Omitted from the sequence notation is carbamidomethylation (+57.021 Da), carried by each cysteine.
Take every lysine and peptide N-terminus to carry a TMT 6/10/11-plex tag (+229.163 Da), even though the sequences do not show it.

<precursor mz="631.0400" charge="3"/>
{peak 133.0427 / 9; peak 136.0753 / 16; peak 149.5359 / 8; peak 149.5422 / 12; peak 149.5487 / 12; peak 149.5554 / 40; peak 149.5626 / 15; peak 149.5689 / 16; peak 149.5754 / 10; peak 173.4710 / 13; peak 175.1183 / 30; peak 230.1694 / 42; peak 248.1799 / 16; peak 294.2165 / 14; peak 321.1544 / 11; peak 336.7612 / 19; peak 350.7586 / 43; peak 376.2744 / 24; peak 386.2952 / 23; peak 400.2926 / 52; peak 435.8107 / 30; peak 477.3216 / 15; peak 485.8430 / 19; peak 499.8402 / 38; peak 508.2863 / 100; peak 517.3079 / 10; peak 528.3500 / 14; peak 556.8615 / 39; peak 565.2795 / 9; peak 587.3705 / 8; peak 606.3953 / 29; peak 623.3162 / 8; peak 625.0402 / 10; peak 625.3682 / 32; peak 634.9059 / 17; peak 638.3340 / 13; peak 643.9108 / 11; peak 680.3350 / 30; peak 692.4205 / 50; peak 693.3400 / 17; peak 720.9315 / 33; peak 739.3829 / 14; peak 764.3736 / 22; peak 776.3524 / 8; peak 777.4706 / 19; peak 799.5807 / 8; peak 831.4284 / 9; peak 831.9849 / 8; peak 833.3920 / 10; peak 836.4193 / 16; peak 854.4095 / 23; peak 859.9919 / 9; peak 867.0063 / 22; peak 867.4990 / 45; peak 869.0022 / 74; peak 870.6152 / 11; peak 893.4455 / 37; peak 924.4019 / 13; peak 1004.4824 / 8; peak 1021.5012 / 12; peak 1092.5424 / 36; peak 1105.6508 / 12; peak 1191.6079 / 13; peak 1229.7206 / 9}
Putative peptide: KLVAQGGVGN[Deamidated]GLYR
Probability correct: 99%
Modifications: deamidation on N10
Elemental formula: C79[13C]8H145N21[15N]2O23
Theoretical neutral mass: 1890.1093 Da
Precursor error: -5.9 ppm
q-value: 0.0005
Observed mass: 1890.098 Da
Fragment matches: y4+ (508.2863) | b3++ (400.2926) | b10++ (692.4205) | b2++ (350.7586) | whole tag (230.1694) | b7++ (556.8615) | b5++ (499.8402) | y9+ (893.4455) | y11+ (1092.5424) | b11++ (720.9315) | precursor-NH3+++ (625.3682) | y6+ (680.3350) | b4++ (435.8107) | y1+ (175.1183) | b8++ (606.3953) | b12++ (777.4706) | b9++ (634.9059) | y8+ (836.4193) | imm. Y (136.0753) | b6++ (528.3500) | b1++ (294.2165) | y12+ (1191.6079) | y10+ (1021.5012) | b4+ (870.6152) | y2-NH3+ (321.1544) | precursor-H2O+++ (625.0402) | b3+ (799.5807) | y5+ (623.3162) | y10-NH3+ (1004.4824)

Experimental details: Species sampled: Thermochaetoides thermophila. Sample details: strain: CGMCC 3.17990; material: mycelium; medium: CCM medium; time: 3 days growth; temperature: 30, 50 and 55 °C mixed in one TMT set; fraction: 5. Enzyme: trypsin. Instrument: Q Exactive Plus (fragmentation by HCD).